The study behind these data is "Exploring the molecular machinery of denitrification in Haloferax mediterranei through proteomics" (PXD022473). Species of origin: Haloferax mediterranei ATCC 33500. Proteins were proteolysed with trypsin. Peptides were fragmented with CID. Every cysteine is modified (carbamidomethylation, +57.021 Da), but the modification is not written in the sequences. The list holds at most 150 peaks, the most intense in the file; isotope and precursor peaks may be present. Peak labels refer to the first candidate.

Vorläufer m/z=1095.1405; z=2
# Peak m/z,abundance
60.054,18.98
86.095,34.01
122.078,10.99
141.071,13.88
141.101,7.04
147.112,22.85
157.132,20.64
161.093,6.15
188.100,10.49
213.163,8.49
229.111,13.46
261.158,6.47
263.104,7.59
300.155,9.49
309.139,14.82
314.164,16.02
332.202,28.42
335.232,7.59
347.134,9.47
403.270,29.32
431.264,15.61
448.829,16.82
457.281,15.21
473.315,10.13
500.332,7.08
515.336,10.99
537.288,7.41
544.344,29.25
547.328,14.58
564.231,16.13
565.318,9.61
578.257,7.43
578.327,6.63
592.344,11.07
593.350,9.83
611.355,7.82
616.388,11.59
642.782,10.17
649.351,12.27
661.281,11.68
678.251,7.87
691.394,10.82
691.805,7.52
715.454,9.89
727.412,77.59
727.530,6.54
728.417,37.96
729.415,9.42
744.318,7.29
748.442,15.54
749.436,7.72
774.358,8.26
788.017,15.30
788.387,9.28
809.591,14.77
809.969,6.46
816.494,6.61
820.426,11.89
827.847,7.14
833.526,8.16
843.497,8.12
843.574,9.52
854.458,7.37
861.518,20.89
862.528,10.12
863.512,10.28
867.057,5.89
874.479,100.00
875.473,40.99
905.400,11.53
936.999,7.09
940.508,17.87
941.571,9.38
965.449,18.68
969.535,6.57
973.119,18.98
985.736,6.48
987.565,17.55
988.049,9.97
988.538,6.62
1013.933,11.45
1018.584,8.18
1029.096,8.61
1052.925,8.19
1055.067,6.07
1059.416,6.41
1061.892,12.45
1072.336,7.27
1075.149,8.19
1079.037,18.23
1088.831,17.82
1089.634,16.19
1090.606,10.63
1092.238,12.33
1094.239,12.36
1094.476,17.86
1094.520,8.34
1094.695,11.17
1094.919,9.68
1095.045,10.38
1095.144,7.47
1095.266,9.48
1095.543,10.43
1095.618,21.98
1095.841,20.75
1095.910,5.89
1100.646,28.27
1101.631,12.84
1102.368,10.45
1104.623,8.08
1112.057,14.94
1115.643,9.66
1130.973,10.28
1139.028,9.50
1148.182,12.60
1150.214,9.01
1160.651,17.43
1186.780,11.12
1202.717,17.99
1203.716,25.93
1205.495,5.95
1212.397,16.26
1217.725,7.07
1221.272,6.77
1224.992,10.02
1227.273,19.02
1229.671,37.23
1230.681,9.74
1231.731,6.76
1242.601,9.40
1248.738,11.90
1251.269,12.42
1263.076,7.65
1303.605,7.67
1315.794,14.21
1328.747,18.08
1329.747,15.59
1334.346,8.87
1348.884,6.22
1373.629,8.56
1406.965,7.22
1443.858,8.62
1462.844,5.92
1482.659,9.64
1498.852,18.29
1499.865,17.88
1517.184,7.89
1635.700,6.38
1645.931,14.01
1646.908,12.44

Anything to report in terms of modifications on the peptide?
Nope.

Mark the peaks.
515.336 is y4, 727.412 is y6 +PD, 874.479 is y7 +F, 987.565 is y8 +L, 1100.646 is y9 +L, 1229.671 is y10 +E, 1328.747 is y11 +V, 1498.852 is y13 +GL, 1645.931 is y14 +F, 332.202 is b3 +ALF, 431.264 is b4 +V, 544.344 is b5 +L, 748.442 is b7 +FG, 861.518 is b8 +L, 1089.634 is b10 +VE, 1202.717 is b11 +L, 1315.794 is b12 +L, 1462.844 is b13 +F, 969.535 is y8-H2O, 843.497 is b8-H2O, 157.132 is a2, 403.270 is a4, 833.526 is a8, 1095.144 is precursor++, 473.315 is internal LFVL, 86.095 is Imm-L/I, 728.417 is y6 isotope, 729.415 is y6 2nd isotope, 862.528 is b8 isotope, 1203.716 is b11 isotope, 1230.681 is y10 isotope, 1329.747 is y11 isotope, 1499.865 is y13 isotope

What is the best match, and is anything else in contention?
ALFVLFGLVELLFPDQLVR, probability 99%

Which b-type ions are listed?
b3, b4, b5, b7, b8, b10, b11, b12 and b13.

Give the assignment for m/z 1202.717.
At m/z 1202.717 the ion is b11, which denotes the first 11 residues (ALFVLFGLVEL), charge 1+.